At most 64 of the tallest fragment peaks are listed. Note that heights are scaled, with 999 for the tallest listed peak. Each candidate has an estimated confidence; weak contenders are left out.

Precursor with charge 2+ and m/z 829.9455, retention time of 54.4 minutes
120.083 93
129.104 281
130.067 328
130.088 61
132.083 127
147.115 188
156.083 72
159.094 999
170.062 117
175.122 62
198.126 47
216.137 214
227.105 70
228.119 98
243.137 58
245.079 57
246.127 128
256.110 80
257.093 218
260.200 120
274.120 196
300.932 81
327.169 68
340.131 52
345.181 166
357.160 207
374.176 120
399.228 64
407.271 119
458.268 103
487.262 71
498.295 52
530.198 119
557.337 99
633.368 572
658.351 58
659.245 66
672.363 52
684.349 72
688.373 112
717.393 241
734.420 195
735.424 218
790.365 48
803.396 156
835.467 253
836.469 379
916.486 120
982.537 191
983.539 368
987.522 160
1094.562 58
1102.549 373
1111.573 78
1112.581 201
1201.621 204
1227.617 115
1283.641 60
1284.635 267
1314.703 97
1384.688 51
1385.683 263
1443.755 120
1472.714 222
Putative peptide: SKELVDALDALEAER
Est. probability: 99%
Close rivals: n/a
PTMs: none | Formula: C70H119N19O27 | Explained intensity: 22% | Bond coverage: 9 of 14 | Residues whose order the peaks leave open: S1-K2, A10-E14
Assignments:
120.083 93 unknown
129.104 281 unknown
130.067 328 unknown
130.088 61 unknown
132.083 127 unknown
147.115 188 unknown
156.083 72 unknown
159.094 999 unknown
170.062 117 unknown
175.122 62 y1
198.126 47 b2-18
216.137 214 b2
227.105 70 unknown
228.119 98 unknown
243.137 58 unknown
245.079 57 unknown
246.127 128 unknown
256.110 80 unknown
257.093 218 unknown
260.200 120 unknown
274.120 196 unknown
300.932 81 unknown
327.169 68 b3-18
340.131 52 unknown
345.181 166 b3
357.160 207 unknown
374.176 120 unknown
399.228 64 internal-LVDA
407.271 119 unknown
458.268 103 b4
487.262 71 unknown
498.295 52 unknown
530.198 119 unknown
557.337 99 b5
633.368 572 unknown
658.351 58 unknown
659.245 66 unknown
672.363 52 b6
684.349 72 unknown
688.373 112 y6
717.393 241 unknown
734.420 195 unknown
735.424 218 unknown
790.365 48 unknown
803.396 156 y7
835.467 253 unknown
836.469 379 unknown
916.486 120 y8
982.537 191 unknown
983.539 368 unknown
987.522 160 y9
1094.562 58 unknown
1102.549 373 y10
1111.573 78 unknown
1112.581 201 unknown
1201.621 204 y11
1227.617 115 unknown
1283.641 60 unknown
1284.635 267 unknown
1314.703 97 y12
1384.688 51 unknown
1385.683 263 unknown
1443.755 120 y13
1472.714 222 unknown
Another precursor seems to contribute: WSTGDEFTTPEFIK, 2+, precursor 829.40. Ions: y1 147.115, y2 260.200, b2 274.120, y3 407.271, y5 633.368, y6 734.420, y7 835.467, y8 982.537, y12 1384.688

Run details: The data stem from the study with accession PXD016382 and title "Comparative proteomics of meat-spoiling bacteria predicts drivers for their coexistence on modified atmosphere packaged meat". Proteolytic enzyme: trypsin. Acquired on Q Exactive HF-X with HCD.